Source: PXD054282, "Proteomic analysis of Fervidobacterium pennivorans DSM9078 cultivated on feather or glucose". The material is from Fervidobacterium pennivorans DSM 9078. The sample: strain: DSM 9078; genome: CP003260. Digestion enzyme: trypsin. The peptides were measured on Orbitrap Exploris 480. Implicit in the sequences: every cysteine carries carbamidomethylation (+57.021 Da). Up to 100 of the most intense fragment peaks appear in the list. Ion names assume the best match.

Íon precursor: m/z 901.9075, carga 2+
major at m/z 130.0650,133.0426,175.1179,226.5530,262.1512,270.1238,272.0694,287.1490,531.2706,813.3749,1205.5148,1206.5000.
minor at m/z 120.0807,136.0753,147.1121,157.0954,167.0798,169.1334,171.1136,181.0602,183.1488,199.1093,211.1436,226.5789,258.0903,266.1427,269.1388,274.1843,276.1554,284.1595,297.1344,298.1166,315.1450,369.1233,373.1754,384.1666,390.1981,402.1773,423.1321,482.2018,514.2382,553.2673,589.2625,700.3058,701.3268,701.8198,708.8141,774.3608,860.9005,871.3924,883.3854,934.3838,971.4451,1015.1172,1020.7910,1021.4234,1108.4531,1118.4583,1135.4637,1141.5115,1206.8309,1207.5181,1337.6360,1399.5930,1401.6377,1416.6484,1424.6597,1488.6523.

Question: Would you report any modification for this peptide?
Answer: Yes, namely oxidation on M7.

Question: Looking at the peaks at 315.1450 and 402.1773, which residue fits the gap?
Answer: They sit 87.0323 apart, and that matches serine (S) (residue mass 87.0320).

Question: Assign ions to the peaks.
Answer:
- y1 +K, 147.1121
- y2 +E, 276.1554
- y3 +N, 390.1981
- y4 +Y, 553.2673
- y6 +PY, 813.3749
- y8 +AS, 971.4451
- y10 +SM[Oxidation], 1205.5148
- y12 +PV, 1401.6377
- y12(2+), 701.3268
- y13 +S, 1488.6523
- b2 +QW, 315.1450
- b3 +S, 402.1773
- y3-NH3, 373.1754
- y7-NH3, 883.3854
- y10-CH4SO, 1141.5115
- y12-CH4SO, 1337.6360
- y13-CH4SO, 1424.6597
- b2-H2O, 297.1344
- b2-NH3, 298.1166
- b3-H2O, 384.1666
- b4-NH3, 482.2018
- a2, 287.1490
- internal-SPV, 284.1595
- internal-PVSM[Oxidation]AS, 589.2625
- Imm-Y, 136.0753

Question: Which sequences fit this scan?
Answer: {"QWSPVSM[Oxidation]ASPYYNEK": "confident"}